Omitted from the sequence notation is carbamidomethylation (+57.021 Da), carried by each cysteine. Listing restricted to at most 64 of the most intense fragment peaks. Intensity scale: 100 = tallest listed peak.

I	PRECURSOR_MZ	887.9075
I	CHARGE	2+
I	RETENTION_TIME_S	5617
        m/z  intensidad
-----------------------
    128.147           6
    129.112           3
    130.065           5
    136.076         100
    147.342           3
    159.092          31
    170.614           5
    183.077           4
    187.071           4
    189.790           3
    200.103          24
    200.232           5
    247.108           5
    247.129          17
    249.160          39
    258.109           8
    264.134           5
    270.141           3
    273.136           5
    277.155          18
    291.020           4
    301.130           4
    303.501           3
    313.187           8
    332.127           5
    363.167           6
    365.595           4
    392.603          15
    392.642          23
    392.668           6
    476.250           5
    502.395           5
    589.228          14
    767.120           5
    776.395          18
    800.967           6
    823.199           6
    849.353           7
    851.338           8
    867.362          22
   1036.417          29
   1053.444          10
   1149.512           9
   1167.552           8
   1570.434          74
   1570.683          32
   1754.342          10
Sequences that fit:
1. QGYGEAFNWLAQYLD [0.60]
Fragment ions: 136.076: immonium Y, 159.092: immonium W, 247.129: y2+, 258.109: internal-GEA, 313.187: internal-LAQ, 332.127: b3-NH3+, 363.167: internal-AQY, 476.250: internal-LAQY, 589.228: b6-NH3+, 849.353: b8-H2O+, 867.362: b8+, 1036.417: b9-NH3+, 1053.444: b9+, 1149.512: b10-NH3+

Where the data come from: Sample origin: Schistosoma mansoni. The sample: material: esophageal fragment; time: adult, 45 days after mouse infection. The proteins had been digested by trypsin.